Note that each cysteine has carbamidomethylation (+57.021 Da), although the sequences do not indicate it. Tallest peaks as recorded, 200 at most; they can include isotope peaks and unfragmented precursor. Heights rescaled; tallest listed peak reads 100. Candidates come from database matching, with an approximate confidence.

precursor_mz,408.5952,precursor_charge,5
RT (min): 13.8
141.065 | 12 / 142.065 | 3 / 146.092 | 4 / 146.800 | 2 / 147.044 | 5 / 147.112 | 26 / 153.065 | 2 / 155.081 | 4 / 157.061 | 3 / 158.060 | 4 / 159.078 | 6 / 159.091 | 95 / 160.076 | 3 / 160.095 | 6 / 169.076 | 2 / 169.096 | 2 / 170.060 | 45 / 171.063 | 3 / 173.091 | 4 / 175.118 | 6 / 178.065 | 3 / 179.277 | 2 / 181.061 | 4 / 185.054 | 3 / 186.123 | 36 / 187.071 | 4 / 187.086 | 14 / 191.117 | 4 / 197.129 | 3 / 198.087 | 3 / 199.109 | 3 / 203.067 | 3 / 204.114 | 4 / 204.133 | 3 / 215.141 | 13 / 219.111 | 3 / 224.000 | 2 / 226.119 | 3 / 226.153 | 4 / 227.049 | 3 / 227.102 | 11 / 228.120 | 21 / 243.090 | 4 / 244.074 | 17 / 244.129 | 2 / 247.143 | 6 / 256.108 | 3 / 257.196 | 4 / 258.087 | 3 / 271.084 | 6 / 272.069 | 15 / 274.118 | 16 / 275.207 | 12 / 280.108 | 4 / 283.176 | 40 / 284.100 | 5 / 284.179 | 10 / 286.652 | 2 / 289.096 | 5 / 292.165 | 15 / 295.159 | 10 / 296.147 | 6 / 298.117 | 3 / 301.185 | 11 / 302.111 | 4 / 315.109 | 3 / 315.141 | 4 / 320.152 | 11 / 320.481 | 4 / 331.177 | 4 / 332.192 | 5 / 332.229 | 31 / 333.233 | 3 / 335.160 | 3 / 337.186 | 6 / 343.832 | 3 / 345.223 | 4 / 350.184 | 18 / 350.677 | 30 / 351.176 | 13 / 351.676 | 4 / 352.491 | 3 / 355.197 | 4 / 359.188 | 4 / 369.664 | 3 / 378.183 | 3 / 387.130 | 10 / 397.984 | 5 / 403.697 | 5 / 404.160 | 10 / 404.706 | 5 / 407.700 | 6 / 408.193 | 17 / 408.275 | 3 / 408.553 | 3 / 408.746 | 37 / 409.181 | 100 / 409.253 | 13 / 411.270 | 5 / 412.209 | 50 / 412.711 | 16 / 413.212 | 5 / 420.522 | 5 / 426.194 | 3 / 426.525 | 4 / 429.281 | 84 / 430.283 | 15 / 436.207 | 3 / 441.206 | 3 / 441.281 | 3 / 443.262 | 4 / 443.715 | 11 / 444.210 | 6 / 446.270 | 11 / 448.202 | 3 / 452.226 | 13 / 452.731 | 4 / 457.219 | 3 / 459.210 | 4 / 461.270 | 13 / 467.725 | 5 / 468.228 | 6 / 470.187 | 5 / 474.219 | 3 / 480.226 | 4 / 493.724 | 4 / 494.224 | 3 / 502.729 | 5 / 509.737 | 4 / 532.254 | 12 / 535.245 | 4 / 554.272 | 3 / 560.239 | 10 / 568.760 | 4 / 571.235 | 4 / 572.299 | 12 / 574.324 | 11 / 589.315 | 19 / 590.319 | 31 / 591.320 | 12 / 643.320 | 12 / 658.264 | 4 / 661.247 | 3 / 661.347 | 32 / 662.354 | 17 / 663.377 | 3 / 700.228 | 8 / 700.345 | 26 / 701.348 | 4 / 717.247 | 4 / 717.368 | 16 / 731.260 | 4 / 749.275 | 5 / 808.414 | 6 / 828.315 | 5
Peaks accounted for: 147.11 y(1) +K, 275.21 y(2) +K, 332.23 y(3) +G, 429.28 y(4) +P, 215.14 y(4)++, 589.32 y(5) +C, 295.16 y(5)++, 717.37 y(6) +Q, 359.19 y(6)++, 452.23 y(7)++ +W, 509.74 y(8)++ +D, 292.17 b(2) +YK, 403.70 b(6)++, 467.73 b(7)++ +Q, 568.76 b(9)++ +SD, 257.20 y(2)-H2O, 411.27 y(4)-H2O, 700.35 y(6)-NH3, 350.68 y(6)-NH3++, 443.72 y(7)-NH3++, 459.21 b(7)-NH3++, 502.73 b(8)-NH3++, 560.24 b(9)-NH3++, 283.18 int PGK, 315.11 int CPG, 337.19 int KPE-H2O, 355.20 int KPE, 387.13 int PEC, 717.25 int PECQSD, 159.09 immonium W, 160.10 immonium W isotope, 284.18 int PGK isotope, 333.23 y(3) isotope, 351.18 y(6)-NH3++ isotope, 351.68 y(6)-NH3++ 2nd isotope, 430.28 y(4) isotope, 452.73 y(7)++ isotope, 468.23 b(7)++ isotope, 701.35 y(6)-NH3 isotope
Sequence: YKKPECQSDWQCPGKK
Confidence: 99%
PTMs: only the fixed ones
Monoisotopic mass: 2037.9401 Da
Explained intensity: 38%
Cleavages seen: 11 of 15
Species: Homo sapiens

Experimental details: Organism(s): Homo sapiens. The sample: material: urine; method: MStern blot, Q Exactive, 75 min gradient, DDA. The protein sample was treated with trypsin for digestion. Fragmentation mode: HCD.